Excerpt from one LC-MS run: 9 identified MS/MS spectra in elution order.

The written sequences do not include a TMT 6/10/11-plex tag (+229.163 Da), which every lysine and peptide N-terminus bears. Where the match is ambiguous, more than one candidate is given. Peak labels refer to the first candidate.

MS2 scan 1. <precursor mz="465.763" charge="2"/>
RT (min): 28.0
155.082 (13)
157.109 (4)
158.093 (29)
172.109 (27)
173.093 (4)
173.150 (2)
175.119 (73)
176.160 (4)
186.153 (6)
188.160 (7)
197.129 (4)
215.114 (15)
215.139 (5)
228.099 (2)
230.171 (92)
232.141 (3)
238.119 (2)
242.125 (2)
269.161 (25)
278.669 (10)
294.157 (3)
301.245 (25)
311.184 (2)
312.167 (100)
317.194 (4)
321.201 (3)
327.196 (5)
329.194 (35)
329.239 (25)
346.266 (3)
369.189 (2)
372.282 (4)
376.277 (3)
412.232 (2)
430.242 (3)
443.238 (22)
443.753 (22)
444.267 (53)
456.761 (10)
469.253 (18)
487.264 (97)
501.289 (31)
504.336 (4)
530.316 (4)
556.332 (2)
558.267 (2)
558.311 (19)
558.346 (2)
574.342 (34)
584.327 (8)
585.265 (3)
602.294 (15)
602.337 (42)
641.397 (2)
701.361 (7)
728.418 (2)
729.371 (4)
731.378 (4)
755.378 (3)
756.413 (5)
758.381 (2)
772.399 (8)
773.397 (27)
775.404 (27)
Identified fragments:
175.119,y1+
232.141,y2+
329.194,y3+
430.242,y4+
487.264,y5+
602.294,y6+
329.239,b1+
444.267,b2+
501.289,b3+
602.337,b4+
756.413,b6+
157.109,y1-H2O+
158.093,y1-NH3+
215.114,y2-NH3+
311.184,y3-H2O+
312.167,y3-NH3+
412.232,y4-H2O+
469.253,y5-H2O+
585.265,y6-NH3+
584.327,b4-H2O+
301.245,a1+
574.342,a4+
728.418,a6+
456.761,precursor-H2O++
155.082,internal PG
230.171,tag ion
Interpretation: VDGTPGR, almost certain, 99%

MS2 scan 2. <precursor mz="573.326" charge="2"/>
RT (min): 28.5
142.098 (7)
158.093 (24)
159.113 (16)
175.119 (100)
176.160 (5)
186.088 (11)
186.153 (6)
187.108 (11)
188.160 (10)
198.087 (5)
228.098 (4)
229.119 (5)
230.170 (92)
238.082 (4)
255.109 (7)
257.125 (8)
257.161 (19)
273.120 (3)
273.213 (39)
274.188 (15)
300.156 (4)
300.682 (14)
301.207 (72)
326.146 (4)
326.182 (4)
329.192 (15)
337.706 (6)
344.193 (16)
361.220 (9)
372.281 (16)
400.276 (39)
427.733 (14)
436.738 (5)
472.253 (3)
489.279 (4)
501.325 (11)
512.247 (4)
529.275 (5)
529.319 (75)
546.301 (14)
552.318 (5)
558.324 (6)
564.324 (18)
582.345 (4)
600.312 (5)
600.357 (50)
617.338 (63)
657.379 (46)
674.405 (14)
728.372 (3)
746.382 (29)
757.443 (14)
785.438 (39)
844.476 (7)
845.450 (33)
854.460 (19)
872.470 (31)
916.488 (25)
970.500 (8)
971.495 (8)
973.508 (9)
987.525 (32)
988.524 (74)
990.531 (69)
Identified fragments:
175.119,y1+
274.188,y2+
361.220,y3+
489.279,y4+
546.301,y5+
617.338,y6+
746.382,y7+
845.450,y8+
301.207,b1+
400.276,b2+
529.319,b3+
600.357,b4+
657.379,b5+
785.438,b6+
872.470,b7+
158.093,y1-NH3+
257.161,y2-NH3+
344.193,y3-NH3+
472.253,y4-NH3+
529.275,y5-NH3+
600.312,y6-NH3+
728.372,y7-H2O+
582.345,b4-H2O+
854.460,b7-H2O+
273.213,a1+
372.281,a2+
501.325,a3+
757.443,a6+
844.476,a7+
564.324,precursor-H2O++
159.113,internal SV-CO
186.088,internal GQ
187.108,internal SV
229.119,internal VE
255.109,internal GQS-H2O
257.125,internal AGQ
273.120,internal GQS
300.156,internal VEA
230.170,tag ion
Interpretation: AVEAGQSVR, almost certain, 99%
Species: Drosophila melanogaster

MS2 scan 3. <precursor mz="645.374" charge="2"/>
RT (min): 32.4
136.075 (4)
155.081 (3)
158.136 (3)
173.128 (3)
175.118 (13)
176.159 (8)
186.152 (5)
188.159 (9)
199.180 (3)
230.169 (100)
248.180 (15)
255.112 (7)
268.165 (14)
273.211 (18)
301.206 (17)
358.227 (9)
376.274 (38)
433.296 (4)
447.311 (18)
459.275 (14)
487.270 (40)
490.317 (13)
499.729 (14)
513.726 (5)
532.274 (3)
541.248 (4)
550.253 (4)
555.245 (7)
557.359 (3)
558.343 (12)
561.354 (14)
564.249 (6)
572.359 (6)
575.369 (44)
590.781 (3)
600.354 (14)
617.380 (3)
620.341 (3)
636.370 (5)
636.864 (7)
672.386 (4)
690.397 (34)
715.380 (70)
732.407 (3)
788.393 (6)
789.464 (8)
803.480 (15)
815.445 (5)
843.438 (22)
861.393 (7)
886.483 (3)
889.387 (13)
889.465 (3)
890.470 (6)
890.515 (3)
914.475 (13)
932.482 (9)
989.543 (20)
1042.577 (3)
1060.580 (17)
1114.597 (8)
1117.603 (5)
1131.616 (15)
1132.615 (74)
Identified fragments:
376.274,y1+
447.311,y2+
575.369,y3+
690.397,y4+
803.480,y5+
989.543,y7+
301.206,b1+
358.227,b2+
487.270,b3+
600.354,b4+
715.380,b5+
843.438,b6+
914.475,b7+
557.359,y3-H2O+
558.343,y3-NH3+
672.386,y4-H2O+
273.211,a1+
459.275,a3+
572.359,a4+
815.445,a6+
886.483,a7+
636.370,precursor-H2O++
636.864,precursor-NH3++
230.169,tag ion
Interpretation: AGEIDQAK, almost certain, 99%
Species: Drosophila melanogaster

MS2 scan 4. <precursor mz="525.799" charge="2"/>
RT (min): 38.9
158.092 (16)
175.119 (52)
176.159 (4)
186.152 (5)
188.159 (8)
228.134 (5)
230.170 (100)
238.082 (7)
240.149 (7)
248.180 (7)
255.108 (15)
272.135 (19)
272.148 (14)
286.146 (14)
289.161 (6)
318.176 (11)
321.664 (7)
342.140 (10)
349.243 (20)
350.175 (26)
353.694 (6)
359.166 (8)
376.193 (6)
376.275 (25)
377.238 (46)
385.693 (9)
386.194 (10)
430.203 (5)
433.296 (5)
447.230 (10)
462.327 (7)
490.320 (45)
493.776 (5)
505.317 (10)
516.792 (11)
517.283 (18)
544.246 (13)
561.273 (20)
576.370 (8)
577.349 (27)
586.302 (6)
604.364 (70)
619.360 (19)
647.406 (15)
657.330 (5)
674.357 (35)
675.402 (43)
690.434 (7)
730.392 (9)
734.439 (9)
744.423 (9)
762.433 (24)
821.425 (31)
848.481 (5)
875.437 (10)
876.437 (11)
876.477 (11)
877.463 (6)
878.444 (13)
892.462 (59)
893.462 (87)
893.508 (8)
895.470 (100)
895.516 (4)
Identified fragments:
175.119,y1+
289.161,y2+
376.193,y3+
447.230,y4+
561.273,y5+
674.357,y6+
377.238,b1+
490.320,b2+
604.364,b3+
675.402,b4+
762.433,b5+
876.477,b6+
158.092,y1-NH3+
272.135,y2-NH3+
359.166,y3-NH3+
430.203,y4-NH3+
544.246,y5-NH3+
657.330,y6-NH3+
744.423,b5-H2O+
349.243,a1+
462.327,a2+
576.370,a3+
647.406,a4+
734.439,a5+
848.481,a6+
516.792,precursor-H2O++
517.283,precursor-NH3++
228.134,internal LN
230.170,tag ion
Interpretation: FLNASNR, almost certain, 99%
Species: Drosophila melanogaster

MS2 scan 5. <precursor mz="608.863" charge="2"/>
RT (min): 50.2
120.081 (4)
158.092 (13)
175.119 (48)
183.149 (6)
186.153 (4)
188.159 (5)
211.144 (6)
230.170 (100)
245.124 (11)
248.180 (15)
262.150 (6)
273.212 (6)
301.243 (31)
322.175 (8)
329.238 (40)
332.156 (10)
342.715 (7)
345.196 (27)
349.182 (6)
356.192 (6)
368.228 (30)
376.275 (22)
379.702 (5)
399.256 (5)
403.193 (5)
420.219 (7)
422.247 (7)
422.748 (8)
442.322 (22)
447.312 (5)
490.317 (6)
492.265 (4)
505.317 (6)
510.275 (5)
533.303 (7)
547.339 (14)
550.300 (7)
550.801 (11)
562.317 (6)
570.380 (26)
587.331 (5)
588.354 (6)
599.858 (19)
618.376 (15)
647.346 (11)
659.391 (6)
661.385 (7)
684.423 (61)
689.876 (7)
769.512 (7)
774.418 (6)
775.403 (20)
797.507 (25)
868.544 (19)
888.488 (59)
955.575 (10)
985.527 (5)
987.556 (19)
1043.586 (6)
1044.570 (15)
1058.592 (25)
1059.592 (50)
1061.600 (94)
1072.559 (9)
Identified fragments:
175.119,y1+
262.150,y2+
349.182,y3+
420.219,y4+
533.303,y5+
647.346,y6+
775.403,y7+
888.488,y8+
329.238,b1+
442.322,b2+
570.380,b3+
684.423,b4+
797.507,b5+
868.544,b6+
955.575,b7+
158.092,y1-NH3+
245.124,y2-NH3+
332.156,y3-NH3+
403.193,y4-NH3+
301.243,a1+
769.512,a5+
599.858,precursor-H2O++
356.192,internal LQN
230.170,tag ion
Interpretation: VLQNLASSR, almost certain, 99%
Species: Drosophila melanogaster

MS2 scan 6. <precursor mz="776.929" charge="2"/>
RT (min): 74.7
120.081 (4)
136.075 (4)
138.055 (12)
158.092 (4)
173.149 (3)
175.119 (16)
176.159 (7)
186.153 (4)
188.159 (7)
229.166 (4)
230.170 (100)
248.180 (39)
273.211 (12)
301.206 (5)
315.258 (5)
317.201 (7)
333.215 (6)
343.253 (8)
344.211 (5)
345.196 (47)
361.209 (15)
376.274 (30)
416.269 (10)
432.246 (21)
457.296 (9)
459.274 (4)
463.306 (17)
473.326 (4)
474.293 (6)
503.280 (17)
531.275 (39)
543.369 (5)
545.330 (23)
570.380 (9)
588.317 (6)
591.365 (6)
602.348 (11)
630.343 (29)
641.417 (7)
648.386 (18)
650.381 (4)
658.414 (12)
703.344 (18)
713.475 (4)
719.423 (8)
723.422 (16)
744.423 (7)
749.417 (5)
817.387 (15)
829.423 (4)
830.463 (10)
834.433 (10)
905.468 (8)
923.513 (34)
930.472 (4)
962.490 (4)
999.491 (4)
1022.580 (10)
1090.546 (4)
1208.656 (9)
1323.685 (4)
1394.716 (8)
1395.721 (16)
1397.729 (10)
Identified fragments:
376.274,y1+
463.306,y2+
591.365,y3+
648.386,y4+
719.423,y5+
923.513,y7+
1022.580,y8+
1208.656,y9+
345.196,b1+
531.275,b2+
630.343,b3+
834.433,b5+
905.468,b6+
962.490,b7+
1090.546,b8+
317.201,a1+
503.280,a2+
602.348,a3+
120.081,imm. F
230.170,tag ion
Interpretation: DWVFGAGQSK, almost certain, 99%
Species: Drosophila melanogaster

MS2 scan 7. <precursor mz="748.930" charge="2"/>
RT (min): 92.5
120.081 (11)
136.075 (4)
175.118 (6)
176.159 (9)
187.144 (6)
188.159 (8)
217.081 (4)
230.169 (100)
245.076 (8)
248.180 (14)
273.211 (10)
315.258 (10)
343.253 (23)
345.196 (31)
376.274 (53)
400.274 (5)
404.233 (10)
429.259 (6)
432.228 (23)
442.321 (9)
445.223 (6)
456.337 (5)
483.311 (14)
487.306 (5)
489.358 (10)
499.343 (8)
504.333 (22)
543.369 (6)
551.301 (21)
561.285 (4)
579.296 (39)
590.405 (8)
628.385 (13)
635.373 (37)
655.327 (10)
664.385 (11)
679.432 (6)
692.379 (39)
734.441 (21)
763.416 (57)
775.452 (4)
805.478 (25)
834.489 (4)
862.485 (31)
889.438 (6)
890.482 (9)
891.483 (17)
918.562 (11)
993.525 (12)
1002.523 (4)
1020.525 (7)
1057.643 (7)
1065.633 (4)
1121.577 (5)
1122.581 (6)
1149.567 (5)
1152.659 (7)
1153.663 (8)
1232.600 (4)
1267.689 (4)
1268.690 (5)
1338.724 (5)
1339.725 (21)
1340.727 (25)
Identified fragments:
376.274,y1+
504.333,y2+
635.373,y3+
734.441,y4+
805.478,y5+
918.562,y6+
1065.633,y7+
1152.659,y8+
345.196,b1+
432.228,b2+
579.296,b3+
692.379,b4+
763.416,b5+
862.485,b6+
993.525,b7+
1121.577,b8+
487.306,y2-NH3+
561.285,b3-H2O+
404.233,a2+
551.301,a3+
664.385,a4+
834.489,a6+
120.081,imm. F
230.169,tag ion
1122.581,b8+ M+1
1153.663,y8+ M+1
Interpretation: DSFLAVMQK, almost certain, 99%

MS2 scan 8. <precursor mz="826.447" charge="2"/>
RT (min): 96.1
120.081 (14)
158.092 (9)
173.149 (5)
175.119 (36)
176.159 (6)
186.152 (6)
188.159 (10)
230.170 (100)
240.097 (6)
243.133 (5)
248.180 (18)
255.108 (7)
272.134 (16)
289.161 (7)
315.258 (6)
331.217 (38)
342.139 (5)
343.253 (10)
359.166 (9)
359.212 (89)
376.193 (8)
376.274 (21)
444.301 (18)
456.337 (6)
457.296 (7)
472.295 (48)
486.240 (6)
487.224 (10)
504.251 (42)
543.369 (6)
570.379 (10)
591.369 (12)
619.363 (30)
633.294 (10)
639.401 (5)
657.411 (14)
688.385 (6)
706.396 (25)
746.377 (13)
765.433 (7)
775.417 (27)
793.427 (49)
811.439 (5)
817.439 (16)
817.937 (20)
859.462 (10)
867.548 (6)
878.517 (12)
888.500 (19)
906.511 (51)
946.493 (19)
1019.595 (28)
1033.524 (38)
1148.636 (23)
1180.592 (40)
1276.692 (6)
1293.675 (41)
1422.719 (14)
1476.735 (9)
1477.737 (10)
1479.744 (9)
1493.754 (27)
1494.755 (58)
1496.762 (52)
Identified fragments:
175.119,y1+
289.161,y2+
376.193,y3+
504.251,y4+
633.294,y5+
746.377,y6+
859.462,y7+
946.493,y8+
1033.524,y9+
1180.592,y10+
1293.675,y11+
359.212,b1+
472.295,b2+
619.363,b3+
706.396,b4+
793.427,b5+
906.511,b6+
1019.595,b7+
1148.636,b8+
1276.692,b9+
158.092,y1-NH3+
272.134,y2-NH3+
359.166,y3-NH3+
486.240,y4-H2O+
487.224,y4-NH3+
688.385,b4-H2O+
775.417,b5-H2O+
888.500,b6-H2O+
331.217,a1+
444.301,a2+
591.369,a3+
765.433,a5+
878.517,a6+
817.439,precursor-H2O++
817.937,precursor-NH3++
243.133,internal LE
120.081,imm. F
230.170,tag ion
Interpretation: ELFSSLLEQSNR, almost certain, 99%
Species: Drosophila melanogaster

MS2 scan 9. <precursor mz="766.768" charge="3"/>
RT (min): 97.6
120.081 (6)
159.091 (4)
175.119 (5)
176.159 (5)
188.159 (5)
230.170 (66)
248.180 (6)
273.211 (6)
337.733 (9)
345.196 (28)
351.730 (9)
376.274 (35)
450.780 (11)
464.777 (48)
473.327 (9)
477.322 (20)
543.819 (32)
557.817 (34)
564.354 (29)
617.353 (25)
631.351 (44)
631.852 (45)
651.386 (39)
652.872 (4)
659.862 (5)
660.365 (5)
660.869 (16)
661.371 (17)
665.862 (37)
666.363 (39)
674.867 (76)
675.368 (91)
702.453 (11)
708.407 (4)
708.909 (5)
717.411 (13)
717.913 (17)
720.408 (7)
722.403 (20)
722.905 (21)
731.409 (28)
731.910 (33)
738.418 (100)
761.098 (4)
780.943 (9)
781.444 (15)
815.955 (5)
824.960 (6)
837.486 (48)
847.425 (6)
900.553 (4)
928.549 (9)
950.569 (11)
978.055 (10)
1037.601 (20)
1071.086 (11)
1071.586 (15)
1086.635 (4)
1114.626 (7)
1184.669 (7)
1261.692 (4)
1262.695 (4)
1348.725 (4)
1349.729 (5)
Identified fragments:
376.274,y1+
477.322,y2+
564.354,y3+
651.386,y4+
738.418,y5+
837.486,y6+
950.569,y7+
1037.601,y8+
1184.669,y9+
345.196,b1+
702.453,b2+
351.730,b2++
928.549,b4+
464.777,b4++
1114.626,b5+
557.817,b5++
1261.692,b6+
631.351,b6++
1348.725,b7+
674.867,b7++
731.409,b8++
780.943,b9++
720.408,y5-H2O+
665.862,b7-H2O++
722.403,b8-H2O++
900.553,a4+
1086.635,a5+
761.098,precursor-NH3+++
120.081,imm. F
159.091,imm. W
230.170,tag ion
631.852,b6++ M+1
666.363,b7-H2O++ M+1
675.368,b7++ M+1
722.905,b8-H2O++ M+1
731.910,b8++ M+1
781.444,b9++ M+1
1262.695,b6+ M+1
1349.729,b7+ M+1
Interpretation: DKPEWFSLVSSSTK, almost certain, 99%

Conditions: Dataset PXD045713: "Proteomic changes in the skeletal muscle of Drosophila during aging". Sample organism: Drosophila melanogaster. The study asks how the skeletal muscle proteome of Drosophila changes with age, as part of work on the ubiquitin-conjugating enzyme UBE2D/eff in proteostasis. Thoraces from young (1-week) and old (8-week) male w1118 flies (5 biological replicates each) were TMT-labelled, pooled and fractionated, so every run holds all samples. Sample details: run type: fraction series; strain: w1118; material: thorax (skeletal muscle), male; mixed conditions: age 1 week and 8 weeks; fraction: 5. The digestion used trypsin. Acquisition: HCD on Orbitrap Fusion.